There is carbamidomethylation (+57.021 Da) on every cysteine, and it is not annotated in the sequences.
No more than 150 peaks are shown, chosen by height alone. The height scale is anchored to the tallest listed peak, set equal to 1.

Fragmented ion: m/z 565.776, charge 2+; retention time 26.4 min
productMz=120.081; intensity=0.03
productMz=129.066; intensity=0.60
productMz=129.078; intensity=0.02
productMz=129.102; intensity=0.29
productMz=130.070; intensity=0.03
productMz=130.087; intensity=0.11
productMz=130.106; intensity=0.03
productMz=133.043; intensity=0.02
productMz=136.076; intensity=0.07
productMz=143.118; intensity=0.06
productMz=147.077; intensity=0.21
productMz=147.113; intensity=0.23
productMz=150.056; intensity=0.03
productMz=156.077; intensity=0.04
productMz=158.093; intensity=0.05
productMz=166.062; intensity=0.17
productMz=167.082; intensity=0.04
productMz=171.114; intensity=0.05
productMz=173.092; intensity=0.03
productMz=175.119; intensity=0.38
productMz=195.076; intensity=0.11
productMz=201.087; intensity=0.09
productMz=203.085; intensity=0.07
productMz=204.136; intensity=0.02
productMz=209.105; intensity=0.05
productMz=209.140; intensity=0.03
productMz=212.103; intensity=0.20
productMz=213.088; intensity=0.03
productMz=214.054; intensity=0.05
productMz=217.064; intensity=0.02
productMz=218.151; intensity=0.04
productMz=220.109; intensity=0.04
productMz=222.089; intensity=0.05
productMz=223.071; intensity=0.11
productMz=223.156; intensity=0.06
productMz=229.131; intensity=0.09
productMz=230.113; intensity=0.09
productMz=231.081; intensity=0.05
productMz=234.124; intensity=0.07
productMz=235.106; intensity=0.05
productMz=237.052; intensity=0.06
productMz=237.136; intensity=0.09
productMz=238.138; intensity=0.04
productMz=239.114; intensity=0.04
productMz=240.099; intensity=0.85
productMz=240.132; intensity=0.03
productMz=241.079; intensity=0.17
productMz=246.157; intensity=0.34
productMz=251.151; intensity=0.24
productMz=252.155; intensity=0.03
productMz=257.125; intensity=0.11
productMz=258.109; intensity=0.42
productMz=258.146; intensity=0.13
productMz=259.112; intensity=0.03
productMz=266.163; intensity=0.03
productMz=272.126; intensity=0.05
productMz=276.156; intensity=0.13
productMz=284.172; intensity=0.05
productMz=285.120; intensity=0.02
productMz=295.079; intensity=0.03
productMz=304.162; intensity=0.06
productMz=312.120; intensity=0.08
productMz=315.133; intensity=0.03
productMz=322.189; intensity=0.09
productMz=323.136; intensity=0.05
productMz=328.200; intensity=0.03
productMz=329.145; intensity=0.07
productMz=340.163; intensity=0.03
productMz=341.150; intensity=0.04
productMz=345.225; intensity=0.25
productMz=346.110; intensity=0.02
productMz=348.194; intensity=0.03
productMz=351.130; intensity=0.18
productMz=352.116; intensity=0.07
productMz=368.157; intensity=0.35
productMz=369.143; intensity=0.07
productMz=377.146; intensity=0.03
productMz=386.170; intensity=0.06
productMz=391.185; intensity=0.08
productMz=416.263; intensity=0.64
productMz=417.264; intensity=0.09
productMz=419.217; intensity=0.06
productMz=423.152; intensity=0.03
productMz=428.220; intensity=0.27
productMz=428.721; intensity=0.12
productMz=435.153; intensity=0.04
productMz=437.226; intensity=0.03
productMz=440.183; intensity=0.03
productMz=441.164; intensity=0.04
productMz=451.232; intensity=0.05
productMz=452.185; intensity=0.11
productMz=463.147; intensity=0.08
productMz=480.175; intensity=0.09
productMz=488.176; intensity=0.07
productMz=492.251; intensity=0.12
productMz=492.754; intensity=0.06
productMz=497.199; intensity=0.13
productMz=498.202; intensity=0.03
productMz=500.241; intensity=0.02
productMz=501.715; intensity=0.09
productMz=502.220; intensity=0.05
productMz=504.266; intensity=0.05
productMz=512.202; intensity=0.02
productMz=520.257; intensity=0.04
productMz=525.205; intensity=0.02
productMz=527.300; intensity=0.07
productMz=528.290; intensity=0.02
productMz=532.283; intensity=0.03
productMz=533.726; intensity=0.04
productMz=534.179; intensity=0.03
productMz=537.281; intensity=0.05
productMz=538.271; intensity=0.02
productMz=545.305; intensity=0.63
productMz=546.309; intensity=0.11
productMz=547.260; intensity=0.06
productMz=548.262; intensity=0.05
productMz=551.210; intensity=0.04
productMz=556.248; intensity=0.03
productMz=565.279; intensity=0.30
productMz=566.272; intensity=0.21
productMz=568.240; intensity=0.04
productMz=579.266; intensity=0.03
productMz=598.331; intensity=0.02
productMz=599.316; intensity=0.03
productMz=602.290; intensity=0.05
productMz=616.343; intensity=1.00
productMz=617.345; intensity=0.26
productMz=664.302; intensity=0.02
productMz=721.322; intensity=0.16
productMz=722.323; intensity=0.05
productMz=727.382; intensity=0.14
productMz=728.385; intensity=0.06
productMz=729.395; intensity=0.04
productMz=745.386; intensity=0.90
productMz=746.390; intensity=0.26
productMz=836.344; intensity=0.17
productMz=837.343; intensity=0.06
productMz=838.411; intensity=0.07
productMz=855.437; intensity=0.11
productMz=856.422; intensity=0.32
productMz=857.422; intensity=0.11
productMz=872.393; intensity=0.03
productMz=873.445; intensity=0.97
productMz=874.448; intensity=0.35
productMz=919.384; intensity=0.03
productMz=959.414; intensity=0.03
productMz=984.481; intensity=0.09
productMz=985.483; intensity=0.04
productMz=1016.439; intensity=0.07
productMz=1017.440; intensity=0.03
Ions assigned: 175.12 -> y1+ +R | 246.16 -> y2+ +A | 345.23 -> y3+ +V | 416.26 -> y4+ +A | 545.31 -> y5+ +E | 616.34 -> y6+ +A | 745.39 -> y7+ +E | 873.45 -> y8+ +Q | 437.23 -> y8++ | 258.11 -> b2+ +EQ | 386.17 -> b3+ +Q | 158.09 -> y1-NH3+ | 229.13 -> y2-NH3+ | 328.20 -> y3-NH3+ | 527.30 -> y5-H2O+ | 598.33 -> y6-H2O+ | 599.32 -> y6-NH3+ | 727.38 -> y7-H2O+ | 855.44 -> y8-H2O+ | 856.42 -> y8-NH3+ | 428.22 -> y8-H2O++ | 984.48 -> y9-NH3+ | 492.25 -> y9-H2O++ | 240.10 -> b2-H2O+ | 241.08 -> b2-NH3+ | 368.16 -> b3-H2O+ | 369.14 -> b3-NH3+ | 497.20 -> b4-H2O+ | 568.24 -> b5-H2O+ | 230.11 -> a2+ | 143.12 -> int(AV-CO) | 171.11 -> int(AV) | 173.09 -> int(EA-CO) | 201.09 -> int(EA) | 257.13 -> int(QQ) | 272.13 -> int(AEA) | 329.15 -> int(QEA) | 259.11 -> b2+ isotope | 417.26 -> y4+ isotope | 428.72 -> y8-H2O++ isotope | 492.75 -> y9-H2O++ isotope | 498.20 -> b4-H2O+ isotope | 546.31 -> y5+ isotope | 617.35 -> y6+ isotope | 728.39 -> y7-H2O+ isotope | 729.40 -> y7-H2O+ 2nd isotope | 746.39 -> y7+ isotope | 857.42 -> y8-NH3+ isotope | 874.45 -> y8+ isotope | 985.48 -> y9-NH3+ isotope
Candidate: EQQEAEAVAR
Reliability: secure
Calculated mass: 1129.5364 Da; Explained intensity: 59%; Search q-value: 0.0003; Order not shown by the fragments: E1-Q2
Probable second peptide in the scan: M(+15.99)M(+15.99)DGCLDEK, 2+, precursor 565.71. Ions: 147.11 -> y1+ | 276.16 -> y2+ | 295.08 -> b2+ | 391.19 -> y3+ | 504.27 -> y4+ | 664.30 -> y5+ | 721.32 -> y6+ | 836.34 -> y7+

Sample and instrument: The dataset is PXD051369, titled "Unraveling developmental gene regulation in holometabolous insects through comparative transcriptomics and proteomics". Organism: Bombyx mori. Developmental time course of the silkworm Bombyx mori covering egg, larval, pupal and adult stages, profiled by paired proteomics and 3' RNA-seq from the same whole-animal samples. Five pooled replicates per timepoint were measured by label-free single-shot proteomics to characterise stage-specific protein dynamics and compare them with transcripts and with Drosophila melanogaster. Enzyme used for proteolysis: trypsin. Fragmentation was carried out by HCD, with Orbitrap Exploris 480 as the instrument.